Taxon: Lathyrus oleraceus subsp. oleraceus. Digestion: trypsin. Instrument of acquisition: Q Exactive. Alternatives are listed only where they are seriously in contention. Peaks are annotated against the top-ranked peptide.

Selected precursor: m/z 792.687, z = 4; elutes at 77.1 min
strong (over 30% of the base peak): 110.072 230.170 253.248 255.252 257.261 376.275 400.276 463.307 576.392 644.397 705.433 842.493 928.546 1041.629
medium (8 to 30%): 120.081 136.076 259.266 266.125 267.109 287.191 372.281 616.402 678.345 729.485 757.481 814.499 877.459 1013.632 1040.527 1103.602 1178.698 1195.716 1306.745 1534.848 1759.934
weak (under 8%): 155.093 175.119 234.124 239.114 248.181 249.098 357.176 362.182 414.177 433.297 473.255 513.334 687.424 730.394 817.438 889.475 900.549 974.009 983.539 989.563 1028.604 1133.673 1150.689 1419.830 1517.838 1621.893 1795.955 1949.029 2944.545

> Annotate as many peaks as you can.
- 376.275: y1
- 463.307: y2
- 576.392: y3
- 705.433: y4
- 842.493: y5
- 989.563: y6
- 1103.602: y7
- 817.438: y13(2+)
- 287.191: b1
- 400.276: b2
- 644.397: b4
- 757.481: b5
- 814.499: b6
- 928.546: b7
- 1041.629: b8
- 1178.698: b9
- 1306.745: b10
- 1419.830: b11
- 1534.848: b12
- 1621.893: b13
- 1795.955: b15
- 983.539: b17(2+)
- 687.424: y4-H2O
- 1517.838: b12-NH3
- 889.475: b15-H2O(2+)
- 1949.029: b17-NH3
- 372.281: a2
- 616.402: a4
- 729.485: a5
- 900.549: a7
- 1013.632: a8
- 1150.689: a9
- 239.114: int(HE-CO)
- 249.098: int(HE-H2O)
- 266.125: int(HQ)
- 267.109: int(HE)
- 357.176: int(QLD)
- 414.177: int(FHE)
- 110.072: H immonium
- 120.081: F immonium
- 230.170: whole tag

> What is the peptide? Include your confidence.
[TMT6plex]-GLPFIGNLHQLDSSSLGVNFHELSK[TMT6plex] - 99%

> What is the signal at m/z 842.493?
m/z 842.493, ion y5, the last 5 residues (HELSK), charge 1+.

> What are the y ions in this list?
y1, y2, y3, y4, y5, y6, y7 and y13.